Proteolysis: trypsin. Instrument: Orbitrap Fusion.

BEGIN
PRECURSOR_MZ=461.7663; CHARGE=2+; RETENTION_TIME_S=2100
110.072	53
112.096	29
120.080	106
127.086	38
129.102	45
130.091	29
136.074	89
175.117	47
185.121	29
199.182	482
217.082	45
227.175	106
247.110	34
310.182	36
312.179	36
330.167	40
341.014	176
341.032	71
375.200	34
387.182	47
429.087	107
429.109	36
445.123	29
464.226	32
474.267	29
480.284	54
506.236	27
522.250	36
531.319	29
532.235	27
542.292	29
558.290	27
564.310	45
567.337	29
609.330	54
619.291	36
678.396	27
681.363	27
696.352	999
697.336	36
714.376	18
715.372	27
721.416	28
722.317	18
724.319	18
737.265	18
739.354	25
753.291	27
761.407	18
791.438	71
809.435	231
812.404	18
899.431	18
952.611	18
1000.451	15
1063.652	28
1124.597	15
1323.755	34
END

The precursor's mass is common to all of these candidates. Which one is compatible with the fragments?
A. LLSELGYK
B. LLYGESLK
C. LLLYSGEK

A
Ion types: b and y; matched: 6 for A, 3 for B and 3 for C.

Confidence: 0.98
Interpreted peaks: y2 at 310.18, y4 at 480.28, y5 at 609.33, y6 at 696.35, y7 at 809.44, b2 at 227.18, y1-H2O at 129.10, y7-H2O at 791.44, a2 at 199.18, int(SE) at 217.08, int(LSE) at 330.17, Imm-Y at 136.07